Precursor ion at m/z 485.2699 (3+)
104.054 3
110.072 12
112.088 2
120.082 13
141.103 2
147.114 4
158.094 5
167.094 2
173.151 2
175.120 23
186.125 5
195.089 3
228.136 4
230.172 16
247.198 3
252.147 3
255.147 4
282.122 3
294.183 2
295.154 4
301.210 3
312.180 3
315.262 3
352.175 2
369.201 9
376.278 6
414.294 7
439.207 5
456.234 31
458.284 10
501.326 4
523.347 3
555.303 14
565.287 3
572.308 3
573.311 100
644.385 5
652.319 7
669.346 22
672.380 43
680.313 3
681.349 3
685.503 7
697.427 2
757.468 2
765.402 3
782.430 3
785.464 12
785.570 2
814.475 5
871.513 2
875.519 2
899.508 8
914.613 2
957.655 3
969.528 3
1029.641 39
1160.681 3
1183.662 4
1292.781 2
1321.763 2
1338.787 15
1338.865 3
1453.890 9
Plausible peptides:
#1 [+229.1629]-IDDVLNVSGHR	0.50
#2 [+229.1629]-IDDVINVSGHR	0.50
Neutral mass: 1452.788 Da
What each peak is for the leading candidate:
| m/z | ion |
|---|---|
| 175.120 | y1 |
| 312.180 | y2 |
| 369.201 | y3 |
| 456.234 | y4 |
| 555.303 | y5 |
| 669.346 | y6 |
| 782.430 | y7 |
| 458.284 | b2 |
| 573.311 | b3 |
| 672.380 | b4 |
| 785.464 | b5 |
| 899.508 | b6 |
| 158.094 | y1-NH3 |
| 295.154 | y2-NH3 |
| 352.175 | y3-NH3 |
| 439.207 | y4-NH3 |
| 652.319 | y6-NH3 |
| 765.402 | y7-NH3 |
| 315.262 | a1 |
| 644.385 | a4 |
| 757.468 | a5 |
| 871.513 | a6 |
| 167.094 | GH-CO internal |
| 195.089 | GH internal |
| 228.136 | LN internal |
| 282.122 | SGH internal |
| 110.072 | imm H |
| 112.088 | imm R-NH3 |
| 230.172 | intact tag |

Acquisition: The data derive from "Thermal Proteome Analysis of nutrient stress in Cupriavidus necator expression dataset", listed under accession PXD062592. Taxon: Cupriavidus necator H16. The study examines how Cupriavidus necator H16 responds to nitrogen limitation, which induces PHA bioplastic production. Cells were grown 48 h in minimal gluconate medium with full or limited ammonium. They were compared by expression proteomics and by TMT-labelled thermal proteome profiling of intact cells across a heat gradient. Sample conditions: strain: H16; material: cells. The enzyme used for digestion was trypsin. The spectra were recorded on Q Exactive. Fragment peaks have been charge-reduced to 1+ wherever their charge could be determined.